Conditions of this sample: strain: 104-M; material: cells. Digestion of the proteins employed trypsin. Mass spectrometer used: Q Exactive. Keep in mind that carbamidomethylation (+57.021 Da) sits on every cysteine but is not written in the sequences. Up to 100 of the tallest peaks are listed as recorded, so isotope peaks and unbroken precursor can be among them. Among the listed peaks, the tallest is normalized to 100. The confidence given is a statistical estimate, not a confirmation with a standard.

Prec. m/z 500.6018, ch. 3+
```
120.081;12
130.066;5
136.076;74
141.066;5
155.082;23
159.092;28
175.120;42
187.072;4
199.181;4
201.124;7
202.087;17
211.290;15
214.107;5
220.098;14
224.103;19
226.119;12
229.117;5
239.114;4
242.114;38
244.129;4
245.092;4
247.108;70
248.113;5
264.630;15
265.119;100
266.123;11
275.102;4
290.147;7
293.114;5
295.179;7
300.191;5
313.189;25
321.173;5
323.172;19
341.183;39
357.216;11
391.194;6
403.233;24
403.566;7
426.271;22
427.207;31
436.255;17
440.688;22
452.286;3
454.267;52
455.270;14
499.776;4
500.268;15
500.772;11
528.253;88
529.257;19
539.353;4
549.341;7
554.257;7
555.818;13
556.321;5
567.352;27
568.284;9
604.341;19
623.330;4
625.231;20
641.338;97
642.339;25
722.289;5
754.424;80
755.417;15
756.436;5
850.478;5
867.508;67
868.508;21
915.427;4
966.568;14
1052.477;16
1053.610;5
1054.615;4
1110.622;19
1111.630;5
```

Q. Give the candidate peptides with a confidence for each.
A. EYPGSVLIITHDR (confidence 0.99)

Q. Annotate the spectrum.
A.
m/z 175.120: y_1
m/z 290.147: y_2
m/z 427.207: y_3
m/z 214.107: y_3(2+)
m/z 528.253: y_4
m/z 264.630: y_4(2+)
m/z 641.338: y_5
m/z 321.173: y_5(2+)
m/z 754.424: y_6
m/z 867.508: y_7
m/z 966.568: y_8
m/z 1053.610: y_9
m/z 1110.622: y_10
m/z 555.818: y_10(2+)
m/z 604.341: y_11(2+)
m/z 403.233: y_11(3+)
m/z 293.114: b_2
m/z 623.330: y_5-H2O
m/z 850.478: y_7-NH3
m/z 275.102: b_2-H2O
m/z 265.119: a_2
m/z 155.082: int PG
m/z 224.103: int PGS-H2O
m/z 226.119: int GSV-H2O
m/z 239.114: int TH
m/z 242.114: int PGS
m/z 244.129: int GSV
m/z 300.191: int SVL
m/z 341.183: int PGSV
m/z 357.216: int GSVL
m/z 454.267: int PGSVL
m/z 567.352: int PGSVLI
m/z 136.076: immonium Y
m/z 266.123: a_2 M+1
m/z 403.566: y_11(3+) M+1
m/z 455.270: int PGSVL M+1
m/z 529.257: y_4 M+1
m/z 556.321: y_10(2+) M+1
m/z 642.339: y_5 M+1
m/z 868.508: y_7 M+1
m/z 1054.615: y_9 M+1
m/z 1111.630: y_10 M+1